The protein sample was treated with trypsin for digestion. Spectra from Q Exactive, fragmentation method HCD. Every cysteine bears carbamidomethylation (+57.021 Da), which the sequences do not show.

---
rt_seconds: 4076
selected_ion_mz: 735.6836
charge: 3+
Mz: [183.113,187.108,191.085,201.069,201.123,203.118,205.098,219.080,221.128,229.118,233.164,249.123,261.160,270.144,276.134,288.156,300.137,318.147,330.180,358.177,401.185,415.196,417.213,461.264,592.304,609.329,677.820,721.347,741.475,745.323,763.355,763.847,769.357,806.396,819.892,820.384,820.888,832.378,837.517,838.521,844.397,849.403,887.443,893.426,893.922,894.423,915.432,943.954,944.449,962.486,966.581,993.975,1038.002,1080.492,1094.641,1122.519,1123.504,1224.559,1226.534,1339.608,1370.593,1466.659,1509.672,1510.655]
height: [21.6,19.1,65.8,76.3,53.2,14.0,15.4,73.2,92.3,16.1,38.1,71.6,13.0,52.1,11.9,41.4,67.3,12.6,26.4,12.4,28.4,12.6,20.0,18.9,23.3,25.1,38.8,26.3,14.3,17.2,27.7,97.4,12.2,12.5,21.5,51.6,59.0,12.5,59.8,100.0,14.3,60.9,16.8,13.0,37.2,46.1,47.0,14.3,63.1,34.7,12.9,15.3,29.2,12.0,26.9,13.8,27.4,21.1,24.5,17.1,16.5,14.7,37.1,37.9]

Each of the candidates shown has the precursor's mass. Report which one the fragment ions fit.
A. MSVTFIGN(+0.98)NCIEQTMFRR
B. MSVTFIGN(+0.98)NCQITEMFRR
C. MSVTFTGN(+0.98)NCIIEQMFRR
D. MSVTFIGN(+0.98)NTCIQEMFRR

D, namely MSVTFIGN(+0.98)NTCIQEMFRR. Matches among the b and y ions: 9 for A, 9 for B, 9 for C and 11 for D.

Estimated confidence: 0.95
Ion assignments: y4 at 609.329, y10^2 at 677.820, y12^2 at 763.847, y13^2 at 820.384, y14^2 at 893.922, y15^2 at 944.449, y16^2 at 993.975, b2 at 219.080, b3 at 318.147, b11 at 1226.534, b12 at 1339.608, y3-17 at 461.264, y4-17 at 592.304, y5-17 at 721.347, y6-17 at 849.403, y7-17 at 962.486, y8-17 at 1122.519, y12-17 at 1509.672, b2-18 at 201.069, b3-18 at 300.137, b4-18 at 401.185, a2 at 191.085, VT-18 internal at 183.113, SV internal at 187.108, VT internal at 201.123, TF-28 internal at 221.128, FI-28 internal at 233.164, TF internal at 249.123, FI internal at 261.160, SVT-18 internal at 270.144, SVT internal at 288.156, y13^2 M+1 at 820.888, y14^2 M+1 at 894.423